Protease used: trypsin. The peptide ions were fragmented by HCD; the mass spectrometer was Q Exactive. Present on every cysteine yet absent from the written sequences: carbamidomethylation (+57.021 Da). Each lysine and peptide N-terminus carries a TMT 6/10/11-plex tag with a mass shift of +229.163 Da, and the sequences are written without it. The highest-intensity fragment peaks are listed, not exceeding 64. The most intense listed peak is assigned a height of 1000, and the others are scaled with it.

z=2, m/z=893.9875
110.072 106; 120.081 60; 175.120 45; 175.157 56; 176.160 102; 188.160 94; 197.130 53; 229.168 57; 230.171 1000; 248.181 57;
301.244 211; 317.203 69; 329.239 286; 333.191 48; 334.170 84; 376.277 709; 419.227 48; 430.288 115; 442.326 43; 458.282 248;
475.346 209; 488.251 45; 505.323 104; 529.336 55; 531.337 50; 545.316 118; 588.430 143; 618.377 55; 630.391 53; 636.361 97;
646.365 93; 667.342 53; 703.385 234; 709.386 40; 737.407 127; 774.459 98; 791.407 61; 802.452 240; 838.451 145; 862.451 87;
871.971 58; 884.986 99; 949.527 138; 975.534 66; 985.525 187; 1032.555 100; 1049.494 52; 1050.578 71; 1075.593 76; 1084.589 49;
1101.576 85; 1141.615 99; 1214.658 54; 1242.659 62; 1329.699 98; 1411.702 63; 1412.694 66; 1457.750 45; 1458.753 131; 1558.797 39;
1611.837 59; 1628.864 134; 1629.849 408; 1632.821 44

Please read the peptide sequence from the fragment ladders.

With m/z 893.9875 and charge 2+, the precursor has a neutral mass of 1785.960 Da.

y series, read from the C-terminus, starting from water plus a proton (19.018):
y1 376.277: +357.259 = K(+229.16)
y2 505.323: +129.046 = E
y3 636.361: +131.038 = M
y4 737.407: +101.046 = T
y5 838.451: +101.044 = T
y6 985.525: +147.074 = F
y7 1084.589: +99.064 = V
y8 1141.615: +57.026 = G
y9 1242.659: +101.044 = T
y10 1329.699: +87.040 = S
y11 1458.753: +129.054 = E
Delta (MH+ - last y): 328.21 = V with the terminal +229.16

b ions, from the N-terminus, starting at a proton (1.007):
b1 329.239: +328.232 = V with the terminal +229.16
b2 458.282: +129.043 = E
b3 545.316: +87.034 = S
b4 646.365: +101.049 = T
b5 703.385: +57.020 = G
b6 802.452: +99.067 = V
b7 949.527: +147.075 = F
b8 1050.578: +101.051 = T
b? 1411.702: +361.124 = an unread stretch
Whole peptide (MH+, less water) minus the last b ion: 357.26 = K(+229.16)

Matched peptide: VESTGVFTTMEK. Calculated mass: 1785.959 Da.

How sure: almost certain
Fragment annotation: tag ion at 230.171; y1 at 376.277; b1 at 329.239; b2 at 458.282; b6 at 802.452; b5 at 703.385; a1 at 301.244; y6 at 985.525; y5 at 838.451; b7 at 949.527; y11 at 1458.753; y4 at 737.407; b3 at 545.316; a2 at 430.288; y2 at 505.323; b8-H2O at 1032.555; prec-H2O++ at 884.986; y8 at 1141.615; y10 at 1329.699; a6 at 774.459; y3 at 636.361; b4 at 646.365; b8 at 1050.578; b11 13C at 1412.694; b11 at 1411.702; y9 at 1242.659; Imm-F at 120.081; y7 at 1084.589